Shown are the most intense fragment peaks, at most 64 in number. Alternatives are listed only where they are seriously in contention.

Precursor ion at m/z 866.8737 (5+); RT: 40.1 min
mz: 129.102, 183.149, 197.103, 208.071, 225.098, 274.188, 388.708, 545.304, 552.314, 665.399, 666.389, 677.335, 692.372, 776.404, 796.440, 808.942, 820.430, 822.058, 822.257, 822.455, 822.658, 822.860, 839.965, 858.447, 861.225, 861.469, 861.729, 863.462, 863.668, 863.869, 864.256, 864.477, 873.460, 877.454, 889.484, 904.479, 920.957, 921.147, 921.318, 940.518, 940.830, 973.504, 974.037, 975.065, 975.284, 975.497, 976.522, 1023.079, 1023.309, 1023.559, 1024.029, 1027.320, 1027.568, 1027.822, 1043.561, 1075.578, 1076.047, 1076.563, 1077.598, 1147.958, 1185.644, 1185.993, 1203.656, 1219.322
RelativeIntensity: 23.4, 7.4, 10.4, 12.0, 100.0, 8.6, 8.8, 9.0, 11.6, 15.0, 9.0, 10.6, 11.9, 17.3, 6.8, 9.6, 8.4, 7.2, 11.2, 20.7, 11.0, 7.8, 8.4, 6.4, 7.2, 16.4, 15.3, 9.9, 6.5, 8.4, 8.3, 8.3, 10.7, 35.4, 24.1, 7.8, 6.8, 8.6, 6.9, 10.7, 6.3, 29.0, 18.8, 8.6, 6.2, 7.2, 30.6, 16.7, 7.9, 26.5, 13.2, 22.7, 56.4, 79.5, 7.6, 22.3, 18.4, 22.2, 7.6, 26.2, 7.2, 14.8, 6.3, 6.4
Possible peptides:
  SHPINQVIPEGLKVTVTENTKVTVEGIDKQVVGQFAAEVR	0.90
Modified residues: none; Molecular formula: C191H317N53O61; Calculated monoisotopic mass: 4329.3332 Da; Mass error: -0.3 ppm; Matched intensity: 45%; Source protein: Large ribosomal subunit protein uL6 (rplF, B2UQM5); Residues: 110-149; Taxon: Akkermansia muciniphila
What each peak is: y_2 (274.188) | y_5 (545.304) | y_6 (692.372) | y_7 (820.430) | y_8 (877.454) | y_9 (976.522) | y_10 (1075.578) | y_11 (1203.656) | y_15^2 (808.942) | y_16^2 (873.460) | y_32^3 (1147.958) | y_33^3 (1185.644) | y_38^5 (822.058) | b_2 (225.098) | b_6 (677.335) | b_7 (776.404) | b_7^2 (388.708) | b_8 (889.484) | a_2 (197.103) | p-NH3^5 (863.462) | int. PINQV (552.314) | int. PINQVI (665.399) | y_38^5+i (822.257) | y_38^5+2i (822.455) | y_38^5+3i (822.658) | p-NH3^5+i (863.668) | p-NH3^5+2i (863.869)

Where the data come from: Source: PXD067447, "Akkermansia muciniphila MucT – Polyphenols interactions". In terms of species, the sample is from Akkermansia muciniphila ATCC BAA-835. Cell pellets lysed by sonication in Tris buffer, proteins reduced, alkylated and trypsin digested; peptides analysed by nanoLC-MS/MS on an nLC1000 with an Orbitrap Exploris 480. Sample conditions: strain: MucT (ATCC BAA-835); material: cells; medium: basal medium; treatment: vehicle control; time: 12 h. Proteolytic enzyme: trypsin. How were the spectra acquired? On Orbitrap Exploris 480, using HCD.